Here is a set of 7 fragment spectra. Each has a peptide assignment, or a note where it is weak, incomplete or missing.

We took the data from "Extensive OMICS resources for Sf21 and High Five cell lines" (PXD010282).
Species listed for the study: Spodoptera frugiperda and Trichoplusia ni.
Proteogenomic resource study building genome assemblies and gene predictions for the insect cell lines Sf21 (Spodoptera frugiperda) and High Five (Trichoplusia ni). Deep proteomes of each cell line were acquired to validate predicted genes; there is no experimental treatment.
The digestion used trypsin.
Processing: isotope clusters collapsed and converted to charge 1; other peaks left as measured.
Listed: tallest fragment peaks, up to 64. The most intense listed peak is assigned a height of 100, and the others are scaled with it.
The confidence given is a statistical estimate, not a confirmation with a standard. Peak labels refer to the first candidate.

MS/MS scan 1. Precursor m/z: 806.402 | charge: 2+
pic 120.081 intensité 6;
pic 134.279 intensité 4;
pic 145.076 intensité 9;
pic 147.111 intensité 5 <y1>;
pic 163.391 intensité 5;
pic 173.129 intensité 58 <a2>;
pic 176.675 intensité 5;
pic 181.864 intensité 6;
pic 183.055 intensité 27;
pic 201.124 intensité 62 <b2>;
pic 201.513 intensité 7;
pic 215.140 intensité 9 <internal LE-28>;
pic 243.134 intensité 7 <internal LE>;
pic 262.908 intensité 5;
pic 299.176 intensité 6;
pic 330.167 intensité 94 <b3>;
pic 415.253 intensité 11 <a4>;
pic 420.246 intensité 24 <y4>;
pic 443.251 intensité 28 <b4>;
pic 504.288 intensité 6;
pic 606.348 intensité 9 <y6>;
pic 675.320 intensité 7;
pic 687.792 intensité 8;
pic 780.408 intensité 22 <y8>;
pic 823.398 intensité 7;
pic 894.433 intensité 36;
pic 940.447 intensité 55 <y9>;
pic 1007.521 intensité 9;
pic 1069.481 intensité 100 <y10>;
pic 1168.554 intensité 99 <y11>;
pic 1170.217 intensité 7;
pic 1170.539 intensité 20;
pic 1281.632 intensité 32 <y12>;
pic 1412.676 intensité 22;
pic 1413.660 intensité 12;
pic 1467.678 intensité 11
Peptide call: SLEIVEC(cam)SSSVSSVK at M+1 (high)
Calculated mass: 1609.7869 Da
Backbone bonds with an ion: 9 of 14
From protein: non-specific serine/threonine protein kinase (LOC113505114, A0A7E5WT24)
Protein positions: 87-101

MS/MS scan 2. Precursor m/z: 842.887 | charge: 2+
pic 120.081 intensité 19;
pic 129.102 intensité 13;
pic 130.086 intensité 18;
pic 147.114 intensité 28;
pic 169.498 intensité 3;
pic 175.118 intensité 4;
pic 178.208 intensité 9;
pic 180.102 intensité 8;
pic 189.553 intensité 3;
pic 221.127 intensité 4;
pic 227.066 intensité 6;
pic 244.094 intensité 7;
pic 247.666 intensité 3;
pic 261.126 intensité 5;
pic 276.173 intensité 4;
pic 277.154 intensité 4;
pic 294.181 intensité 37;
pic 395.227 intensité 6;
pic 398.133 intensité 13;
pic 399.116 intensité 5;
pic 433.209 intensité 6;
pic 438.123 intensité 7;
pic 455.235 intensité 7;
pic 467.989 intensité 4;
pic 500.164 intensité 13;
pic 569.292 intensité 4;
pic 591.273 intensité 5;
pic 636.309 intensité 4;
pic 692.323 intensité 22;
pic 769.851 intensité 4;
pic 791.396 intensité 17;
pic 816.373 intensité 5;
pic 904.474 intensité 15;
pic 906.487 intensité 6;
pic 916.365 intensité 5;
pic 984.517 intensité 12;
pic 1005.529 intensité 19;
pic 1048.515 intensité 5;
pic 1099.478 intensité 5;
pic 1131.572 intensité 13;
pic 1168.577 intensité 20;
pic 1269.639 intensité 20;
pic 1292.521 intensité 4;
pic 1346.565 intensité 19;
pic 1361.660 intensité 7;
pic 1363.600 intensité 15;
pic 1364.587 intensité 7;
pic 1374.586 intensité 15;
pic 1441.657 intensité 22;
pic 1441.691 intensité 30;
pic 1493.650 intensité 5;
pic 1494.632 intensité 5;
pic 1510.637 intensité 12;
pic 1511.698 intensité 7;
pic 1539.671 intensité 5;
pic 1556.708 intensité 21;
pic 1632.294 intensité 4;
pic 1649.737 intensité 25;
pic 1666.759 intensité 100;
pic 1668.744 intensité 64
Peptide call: unassigned

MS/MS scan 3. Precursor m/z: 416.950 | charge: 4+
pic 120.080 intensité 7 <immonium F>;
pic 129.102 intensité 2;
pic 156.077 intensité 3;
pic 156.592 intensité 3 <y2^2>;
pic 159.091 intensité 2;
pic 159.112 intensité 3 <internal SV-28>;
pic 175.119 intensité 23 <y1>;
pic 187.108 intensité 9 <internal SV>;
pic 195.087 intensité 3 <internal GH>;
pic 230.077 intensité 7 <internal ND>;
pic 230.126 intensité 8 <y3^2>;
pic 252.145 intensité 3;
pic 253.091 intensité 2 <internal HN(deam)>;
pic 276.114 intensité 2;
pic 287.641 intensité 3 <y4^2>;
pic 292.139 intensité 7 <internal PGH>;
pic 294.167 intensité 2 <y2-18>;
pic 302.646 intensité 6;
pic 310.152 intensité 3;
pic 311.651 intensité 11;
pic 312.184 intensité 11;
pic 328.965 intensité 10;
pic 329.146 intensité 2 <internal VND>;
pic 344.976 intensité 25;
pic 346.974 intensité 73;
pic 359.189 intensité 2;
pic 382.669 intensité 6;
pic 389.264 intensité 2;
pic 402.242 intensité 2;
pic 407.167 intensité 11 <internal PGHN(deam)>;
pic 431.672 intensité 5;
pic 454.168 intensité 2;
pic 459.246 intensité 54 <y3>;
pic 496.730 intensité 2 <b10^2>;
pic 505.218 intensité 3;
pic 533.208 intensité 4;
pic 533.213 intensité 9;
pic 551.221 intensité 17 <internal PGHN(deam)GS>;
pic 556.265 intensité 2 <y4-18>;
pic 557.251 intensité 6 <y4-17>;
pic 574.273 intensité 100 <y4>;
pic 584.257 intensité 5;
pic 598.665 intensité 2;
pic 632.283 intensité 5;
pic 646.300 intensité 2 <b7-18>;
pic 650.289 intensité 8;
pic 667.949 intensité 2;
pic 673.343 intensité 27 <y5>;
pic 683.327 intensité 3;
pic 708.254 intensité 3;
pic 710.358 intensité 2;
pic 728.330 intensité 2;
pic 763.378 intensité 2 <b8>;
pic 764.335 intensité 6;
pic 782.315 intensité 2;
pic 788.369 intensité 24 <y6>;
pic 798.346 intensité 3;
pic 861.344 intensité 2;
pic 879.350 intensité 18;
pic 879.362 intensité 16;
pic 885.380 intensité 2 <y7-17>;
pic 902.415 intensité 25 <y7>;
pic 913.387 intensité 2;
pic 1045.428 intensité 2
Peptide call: LPGHN(deam)GSVNDVDFHR (fairly high)
Calculated mass: 1663.7703 Da
Backbone bonds with an ion: 7 of 14

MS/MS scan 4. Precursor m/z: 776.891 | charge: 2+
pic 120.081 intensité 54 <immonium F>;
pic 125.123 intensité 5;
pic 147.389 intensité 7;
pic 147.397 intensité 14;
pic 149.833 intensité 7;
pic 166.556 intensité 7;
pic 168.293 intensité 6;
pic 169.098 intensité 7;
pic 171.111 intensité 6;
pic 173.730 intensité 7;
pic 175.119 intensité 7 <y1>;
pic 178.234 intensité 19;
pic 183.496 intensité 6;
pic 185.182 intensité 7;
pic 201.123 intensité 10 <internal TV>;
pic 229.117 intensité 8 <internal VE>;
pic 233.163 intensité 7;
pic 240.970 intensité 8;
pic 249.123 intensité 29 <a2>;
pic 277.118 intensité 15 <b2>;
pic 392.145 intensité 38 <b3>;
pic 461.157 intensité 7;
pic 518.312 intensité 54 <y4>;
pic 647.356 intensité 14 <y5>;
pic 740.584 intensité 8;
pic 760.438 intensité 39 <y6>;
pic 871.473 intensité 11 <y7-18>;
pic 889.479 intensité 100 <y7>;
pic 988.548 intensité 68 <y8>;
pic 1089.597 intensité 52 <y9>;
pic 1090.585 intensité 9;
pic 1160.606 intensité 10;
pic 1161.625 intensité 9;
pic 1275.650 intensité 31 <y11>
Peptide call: FEDATVELEPFVR at M+1 (high)
Calculated mass: 1550.7617 Da
Backbone bonds with an ion: 9 of 12
From protein: Vacuolar protein sorting-associated protein 13D (LOC113504679, A0A7E5WRG5)
Protein positions: 3844-3856

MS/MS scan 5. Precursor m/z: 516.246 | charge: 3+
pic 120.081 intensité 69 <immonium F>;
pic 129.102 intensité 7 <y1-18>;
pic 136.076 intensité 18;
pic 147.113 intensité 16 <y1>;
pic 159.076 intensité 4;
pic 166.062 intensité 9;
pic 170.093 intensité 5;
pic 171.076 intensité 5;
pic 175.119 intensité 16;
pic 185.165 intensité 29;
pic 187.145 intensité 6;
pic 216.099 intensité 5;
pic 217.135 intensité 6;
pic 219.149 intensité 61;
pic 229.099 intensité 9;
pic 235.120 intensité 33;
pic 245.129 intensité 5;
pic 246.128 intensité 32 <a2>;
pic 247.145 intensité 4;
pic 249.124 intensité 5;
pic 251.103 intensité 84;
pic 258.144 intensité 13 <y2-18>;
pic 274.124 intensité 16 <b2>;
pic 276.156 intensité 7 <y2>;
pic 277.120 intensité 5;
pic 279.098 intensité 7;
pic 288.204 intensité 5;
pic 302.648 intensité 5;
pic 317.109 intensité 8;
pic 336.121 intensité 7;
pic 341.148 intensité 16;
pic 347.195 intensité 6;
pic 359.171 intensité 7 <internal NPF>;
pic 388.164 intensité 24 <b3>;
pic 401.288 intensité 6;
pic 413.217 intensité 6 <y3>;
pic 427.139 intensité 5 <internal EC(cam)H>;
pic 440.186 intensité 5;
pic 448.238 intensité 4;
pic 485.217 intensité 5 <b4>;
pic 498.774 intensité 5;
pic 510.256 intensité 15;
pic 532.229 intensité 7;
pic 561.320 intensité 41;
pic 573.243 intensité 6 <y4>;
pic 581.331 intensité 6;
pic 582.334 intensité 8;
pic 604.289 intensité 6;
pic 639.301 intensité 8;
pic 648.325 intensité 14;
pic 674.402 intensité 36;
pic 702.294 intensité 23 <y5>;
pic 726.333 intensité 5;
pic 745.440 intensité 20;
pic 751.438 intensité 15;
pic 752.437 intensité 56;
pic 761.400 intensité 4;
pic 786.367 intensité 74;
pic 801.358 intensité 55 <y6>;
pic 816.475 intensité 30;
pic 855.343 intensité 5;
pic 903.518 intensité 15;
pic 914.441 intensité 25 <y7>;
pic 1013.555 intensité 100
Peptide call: C(cam)LNPFIVEC(cam)HEK at M+1 (high)
Calculated mass: 1544.7116 Da
Backbone bonds with an ion: 10 of 11

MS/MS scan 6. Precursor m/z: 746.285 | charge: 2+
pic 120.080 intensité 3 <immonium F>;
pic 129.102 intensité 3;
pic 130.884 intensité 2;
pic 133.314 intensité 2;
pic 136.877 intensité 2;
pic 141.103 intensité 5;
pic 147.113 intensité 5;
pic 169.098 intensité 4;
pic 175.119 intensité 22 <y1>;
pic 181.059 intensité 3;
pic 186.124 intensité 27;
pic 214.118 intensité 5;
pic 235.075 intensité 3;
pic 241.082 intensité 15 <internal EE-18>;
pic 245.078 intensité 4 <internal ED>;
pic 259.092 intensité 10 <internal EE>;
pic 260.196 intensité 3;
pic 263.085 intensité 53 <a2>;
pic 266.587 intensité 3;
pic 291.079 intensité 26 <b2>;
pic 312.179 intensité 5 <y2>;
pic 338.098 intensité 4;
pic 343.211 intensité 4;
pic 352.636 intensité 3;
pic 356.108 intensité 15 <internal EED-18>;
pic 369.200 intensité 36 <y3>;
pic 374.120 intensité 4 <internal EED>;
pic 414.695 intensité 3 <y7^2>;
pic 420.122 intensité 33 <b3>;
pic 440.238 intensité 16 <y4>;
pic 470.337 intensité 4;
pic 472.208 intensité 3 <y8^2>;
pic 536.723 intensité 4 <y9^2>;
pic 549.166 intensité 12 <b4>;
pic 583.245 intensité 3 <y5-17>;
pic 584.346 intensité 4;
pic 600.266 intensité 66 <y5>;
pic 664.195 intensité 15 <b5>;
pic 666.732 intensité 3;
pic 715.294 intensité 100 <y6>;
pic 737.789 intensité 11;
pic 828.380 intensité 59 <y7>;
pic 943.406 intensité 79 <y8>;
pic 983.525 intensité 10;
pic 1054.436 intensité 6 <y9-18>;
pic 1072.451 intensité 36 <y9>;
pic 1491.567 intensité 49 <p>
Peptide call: C(pyrocam)FEEDLDC(cam)AGHR (medium)

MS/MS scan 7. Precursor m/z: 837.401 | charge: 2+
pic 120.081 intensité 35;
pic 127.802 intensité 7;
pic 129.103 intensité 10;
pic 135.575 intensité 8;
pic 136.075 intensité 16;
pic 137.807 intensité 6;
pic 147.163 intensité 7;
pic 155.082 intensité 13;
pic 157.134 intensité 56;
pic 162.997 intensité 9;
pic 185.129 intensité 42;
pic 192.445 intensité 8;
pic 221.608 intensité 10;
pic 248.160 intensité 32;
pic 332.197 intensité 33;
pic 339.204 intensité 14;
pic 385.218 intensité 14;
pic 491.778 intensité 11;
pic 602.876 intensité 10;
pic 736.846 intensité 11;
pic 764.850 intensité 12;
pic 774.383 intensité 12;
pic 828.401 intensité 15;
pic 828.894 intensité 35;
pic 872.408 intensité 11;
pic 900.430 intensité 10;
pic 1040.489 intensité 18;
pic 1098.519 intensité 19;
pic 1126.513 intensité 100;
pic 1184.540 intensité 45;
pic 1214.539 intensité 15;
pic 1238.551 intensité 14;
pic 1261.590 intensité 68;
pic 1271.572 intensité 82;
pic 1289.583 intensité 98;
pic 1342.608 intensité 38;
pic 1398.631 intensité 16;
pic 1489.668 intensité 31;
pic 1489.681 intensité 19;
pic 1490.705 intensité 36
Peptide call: no reliable match